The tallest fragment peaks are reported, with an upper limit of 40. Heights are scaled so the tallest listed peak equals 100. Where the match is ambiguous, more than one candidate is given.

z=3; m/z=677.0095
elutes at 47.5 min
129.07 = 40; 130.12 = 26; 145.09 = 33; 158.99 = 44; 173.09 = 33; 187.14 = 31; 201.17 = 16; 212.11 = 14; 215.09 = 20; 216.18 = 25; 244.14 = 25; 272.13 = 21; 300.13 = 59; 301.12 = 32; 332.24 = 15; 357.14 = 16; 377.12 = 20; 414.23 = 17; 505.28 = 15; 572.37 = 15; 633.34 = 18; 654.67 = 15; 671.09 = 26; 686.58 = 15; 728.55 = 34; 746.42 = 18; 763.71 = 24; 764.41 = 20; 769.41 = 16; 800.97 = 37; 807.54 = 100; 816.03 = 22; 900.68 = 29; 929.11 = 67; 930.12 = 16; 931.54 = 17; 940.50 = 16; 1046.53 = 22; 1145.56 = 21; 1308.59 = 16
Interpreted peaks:
ion	m/z
y1-H2O+	129.07
a2+	145.09
immonium W	158.99
b2+	173.09
b3-H2O+	212.11
y3+	332.24
b12-H2O++	633.34
y11++	654.67
precursor-H2O+++	671.09
y12++	728.55
y6+	746.42
y13++	763.71
y14++	807.54
y15++	900.68
y16++	929.11
y8+	931.54
y9+	1046.53
y10+	1145.56
y11+	1308.59
Top candidate: ATGWSAFYVDGKWVEGKK, probability 0.99
PTMs: none | Elemental formula: C96H137N23O26 | Precursor error: -1.9 ppm | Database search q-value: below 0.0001 | Neutral mass: 2028.007 Da

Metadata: Proteolysis: trypsin. Measured on Orbitrap Fusion (HCD). Fragment tolerance: 0.5 m/z.